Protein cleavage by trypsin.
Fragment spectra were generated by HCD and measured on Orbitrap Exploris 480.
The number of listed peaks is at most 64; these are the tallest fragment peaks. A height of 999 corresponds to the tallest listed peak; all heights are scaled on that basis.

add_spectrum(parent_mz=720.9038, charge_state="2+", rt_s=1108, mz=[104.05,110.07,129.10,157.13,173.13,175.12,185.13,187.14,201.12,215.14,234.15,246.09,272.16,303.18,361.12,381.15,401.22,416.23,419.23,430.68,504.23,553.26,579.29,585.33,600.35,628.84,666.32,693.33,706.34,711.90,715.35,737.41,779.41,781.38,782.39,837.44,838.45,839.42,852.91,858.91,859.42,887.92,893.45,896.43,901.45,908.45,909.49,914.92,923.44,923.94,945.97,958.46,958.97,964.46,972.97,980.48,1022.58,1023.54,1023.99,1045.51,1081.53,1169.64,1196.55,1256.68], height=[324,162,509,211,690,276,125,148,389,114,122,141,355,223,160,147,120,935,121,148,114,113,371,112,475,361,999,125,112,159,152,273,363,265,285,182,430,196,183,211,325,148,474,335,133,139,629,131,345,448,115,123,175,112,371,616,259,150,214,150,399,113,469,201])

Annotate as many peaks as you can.
175.12  y(1)
600.35  y(5)
737.41  y(6)
838.45  y(7)
909.49  y(8)
1022.58  y(9)
1169.64  y(10)
585.33  y(10)(2+)
1256.68  y(11)
628.84  y(11)(2+)
185.13  b(2)
272.16  b(3)
419.23  b(4)
401.22  b(4)-H2O
157.13  a(2)
711.90  parent-H2O(2+)
110.07  Imm-H

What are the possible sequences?
AISFLATHPEAKR - almost certain
Probable second peptide in the scan: MNDTSNLSYPGSR, 2+, precursor 721.32. Ions: b(2) 246.09, b(3) 361.12, y(4) 416.23, y(5) 579.29, y(6) 666.32, y(7) 779.41, y(8) 893.45, y(9) 980.48, y(10) 1081.53, y(11) 1196.55